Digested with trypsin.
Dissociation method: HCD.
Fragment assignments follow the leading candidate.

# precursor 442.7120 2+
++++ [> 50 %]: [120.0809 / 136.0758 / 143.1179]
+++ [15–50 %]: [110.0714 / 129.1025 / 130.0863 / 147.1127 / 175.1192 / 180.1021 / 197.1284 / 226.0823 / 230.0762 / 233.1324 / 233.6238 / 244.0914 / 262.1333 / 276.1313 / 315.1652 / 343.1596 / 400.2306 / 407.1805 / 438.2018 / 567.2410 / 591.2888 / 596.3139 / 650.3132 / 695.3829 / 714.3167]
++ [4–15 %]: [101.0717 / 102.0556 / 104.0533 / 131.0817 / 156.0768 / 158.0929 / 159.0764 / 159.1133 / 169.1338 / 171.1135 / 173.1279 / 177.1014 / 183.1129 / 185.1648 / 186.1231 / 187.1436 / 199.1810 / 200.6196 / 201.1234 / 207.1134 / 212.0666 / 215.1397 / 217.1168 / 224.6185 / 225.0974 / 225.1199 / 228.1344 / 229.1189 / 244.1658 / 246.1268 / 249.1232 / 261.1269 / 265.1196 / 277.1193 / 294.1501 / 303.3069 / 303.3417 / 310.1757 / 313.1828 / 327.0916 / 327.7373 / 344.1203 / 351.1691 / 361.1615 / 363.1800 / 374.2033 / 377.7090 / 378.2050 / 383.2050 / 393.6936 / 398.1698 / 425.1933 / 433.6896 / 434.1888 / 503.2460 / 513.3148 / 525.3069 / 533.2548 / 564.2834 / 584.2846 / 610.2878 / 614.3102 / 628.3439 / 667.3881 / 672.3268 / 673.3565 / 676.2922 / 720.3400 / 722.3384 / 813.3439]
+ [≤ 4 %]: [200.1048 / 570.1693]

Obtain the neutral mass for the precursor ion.
(m/z − 1.00728) × 2 = 883.409 Da.

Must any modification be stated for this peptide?
Yes, modified as follows: oxidation on M7.

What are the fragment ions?
102.06 is E immonium | 104.05 is M immonium | 120.08 is F immonium | 129.10 is y1-H2O | 130.09 is y1-NH3 | 143.12 is a2 | 147.11 is y1 | 171.11 is b2 | 277.12 is y2-NH3 | 294.15 is y2 | 351.17 is y3 | 374.20 is y4-CH4SO | 438.20 is y4 | 503.25 is y5-CH4SO | 567.24 is y5 | 591.29 is b6 | 650.31 is y6-CH4SO | 714.32 is y6

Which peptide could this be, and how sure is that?
GLFESGM(ox)K, probability 99%

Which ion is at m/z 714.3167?
Ion: y6. m/z: 714.3167. Corresponds to the last 6 residues (FESGMK), charge 1+.

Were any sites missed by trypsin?
No missed cleavages.